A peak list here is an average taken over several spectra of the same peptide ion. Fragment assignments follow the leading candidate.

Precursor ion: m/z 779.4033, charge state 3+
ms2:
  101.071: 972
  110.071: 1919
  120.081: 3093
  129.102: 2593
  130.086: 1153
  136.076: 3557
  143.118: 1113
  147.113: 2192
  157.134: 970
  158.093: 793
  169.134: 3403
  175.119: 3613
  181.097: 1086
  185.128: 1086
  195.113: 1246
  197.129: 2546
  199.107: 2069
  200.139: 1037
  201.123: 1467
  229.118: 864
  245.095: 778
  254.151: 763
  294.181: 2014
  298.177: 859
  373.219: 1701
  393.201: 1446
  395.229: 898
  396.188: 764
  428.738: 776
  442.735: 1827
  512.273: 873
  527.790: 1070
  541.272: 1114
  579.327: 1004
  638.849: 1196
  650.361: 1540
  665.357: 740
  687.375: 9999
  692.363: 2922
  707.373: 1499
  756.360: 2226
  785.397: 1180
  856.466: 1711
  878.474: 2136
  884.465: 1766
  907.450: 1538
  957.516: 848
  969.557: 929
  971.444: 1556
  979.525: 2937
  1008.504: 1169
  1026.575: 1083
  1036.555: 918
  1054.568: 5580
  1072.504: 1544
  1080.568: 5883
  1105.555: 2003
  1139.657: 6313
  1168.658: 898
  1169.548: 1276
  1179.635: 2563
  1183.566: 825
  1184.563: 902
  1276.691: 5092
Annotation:
147.113,y1 +K
512.273,y4 +TTY
756.360,y6 +PM[Oxidation]
971.444,y9 +GGT
1072.504,y10 +T
1169.548,y11 +P
199.107,b2 +PT
541.272,b5 +ADR
785.397,b7 +PF
393.201,b7++
884.465,b8 +V
442.735,b8++
1054.568,b10 +LG
527.790,b10++
129.102,y1-H2O
130.086,y1-NH3
692.363,y6-CH4SO
907.450,y9-CH4SO
1008.504,y10-CH4SO
1105.555,y11-CH4SO
181.097,b2-H2O
979.525,b9-H2O
1036.555,b10-H2O
856.466,a8
1026.575,a10
120.081,imm F
136.076,imm Y
Candidate peptides:
  PTADRPFVLGLPTGGTPM[Oxidation]TTYK, very high, 99%
PTMs: oxidation on M18
Protein: Glucosamine-6-phosphate deaminase (nagB, P0A759)
Order not fixed by the main ion series: P1-T2, A3-R5, P6-F7, L9-G10, G14-T16, P17-M18, T19-Y21

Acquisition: This one is from Escherichia coli. MS2 fragmentation method: HCD.